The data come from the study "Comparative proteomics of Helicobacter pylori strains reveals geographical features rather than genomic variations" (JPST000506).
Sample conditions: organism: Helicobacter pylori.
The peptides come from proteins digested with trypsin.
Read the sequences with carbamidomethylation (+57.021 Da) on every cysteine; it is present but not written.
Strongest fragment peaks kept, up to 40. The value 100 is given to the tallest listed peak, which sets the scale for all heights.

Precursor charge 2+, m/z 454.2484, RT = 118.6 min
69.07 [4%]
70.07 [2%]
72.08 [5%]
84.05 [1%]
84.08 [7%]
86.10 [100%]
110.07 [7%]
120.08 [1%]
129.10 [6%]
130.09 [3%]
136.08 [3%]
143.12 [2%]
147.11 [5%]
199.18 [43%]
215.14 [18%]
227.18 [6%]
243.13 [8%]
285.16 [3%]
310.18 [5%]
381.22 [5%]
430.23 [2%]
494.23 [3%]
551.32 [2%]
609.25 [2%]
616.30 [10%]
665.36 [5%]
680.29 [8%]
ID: IENGIAYK
P(correct): 98%
Formula: C41H66N10O13
Mass error: +1.3 ppm
Share of listed intensity explained: 65%
Bond coverage: 5 of 7
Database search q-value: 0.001
Organism: Helicobacter pylori
Identified fragments: imm L/I = 86.10, a2+ = 215.14, b2+ = 243.13, imm K-NH3 = 84.08, y1-H2O+ = 129.10, y6+ = 665.36, y1+ = 147.11, y2+ = 310.18, y3+ = 381.22, y1-NH3+ = 130.09, imm Y = 136.08, NGI internal = 285.16, y5+ = 551.32, imm E-H2O = 84.05